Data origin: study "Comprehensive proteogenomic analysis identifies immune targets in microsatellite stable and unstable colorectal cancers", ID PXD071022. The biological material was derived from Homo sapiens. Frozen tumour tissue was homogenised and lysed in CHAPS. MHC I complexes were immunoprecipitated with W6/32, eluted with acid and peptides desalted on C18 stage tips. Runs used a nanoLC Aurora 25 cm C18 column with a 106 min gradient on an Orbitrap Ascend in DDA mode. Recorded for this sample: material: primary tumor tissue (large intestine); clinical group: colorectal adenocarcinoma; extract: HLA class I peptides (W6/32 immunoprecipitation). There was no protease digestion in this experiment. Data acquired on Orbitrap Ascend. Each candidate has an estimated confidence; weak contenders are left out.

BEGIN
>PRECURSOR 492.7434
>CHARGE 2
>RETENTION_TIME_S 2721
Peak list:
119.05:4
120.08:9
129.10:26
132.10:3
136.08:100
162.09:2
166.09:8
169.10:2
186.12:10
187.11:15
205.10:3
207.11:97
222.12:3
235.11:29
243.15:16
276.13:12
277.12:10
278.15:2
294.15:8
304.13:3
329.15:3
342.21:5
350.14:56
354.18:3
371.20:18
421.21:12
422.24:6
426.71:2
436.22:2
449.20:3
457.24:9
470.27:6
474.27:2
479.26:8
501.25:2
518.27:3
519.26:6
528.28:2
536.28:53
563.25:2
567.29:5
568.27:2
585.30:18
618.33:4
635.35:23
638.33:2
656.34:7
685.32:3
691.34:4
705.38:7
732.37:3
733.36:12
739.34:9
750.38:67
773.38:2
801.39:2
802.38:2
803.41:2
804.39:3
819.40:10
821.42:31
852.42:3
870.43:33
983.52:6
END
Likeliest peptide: YADVGGKQF (prob. 99%)
Modifications: none; Monoisotopic mass: 983.4712 Da; Mass error: +1.0 ppm; Explained intensity: 77%; Bond coverage: 8 of 8; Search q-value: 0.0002; Order not shown by the fragments: none
Fragment matches: y1 +F 166.09, y2 +Q 294.15, y3 +K 422.24, y4 +G 479.26, y5 +G 536.28, y6 +V 635.35, y7 +D 750.38, y8 +A 821.42, b2 +YA 235.11, b3 +D 350.14, b4 +V 449.20, b6 +GG 563.25, b7 +K 691.34, b8 +Q 819.40, y2-18 276.13, y2-17 277.12, y5-17 519.26, y6-17 618.33, y7-18 732.37, y7-17 733.36, y8-18 803.41, y8-17 804.39, b8-18 801.39, a2 207.11, a4 421.21, int. GK 186.12, int. GGK 243.15, int. DVGG 329.15, int. VGGK 342.21, int. GGKQ 371.20, Imm-F 120.08, Imm-Y 136.08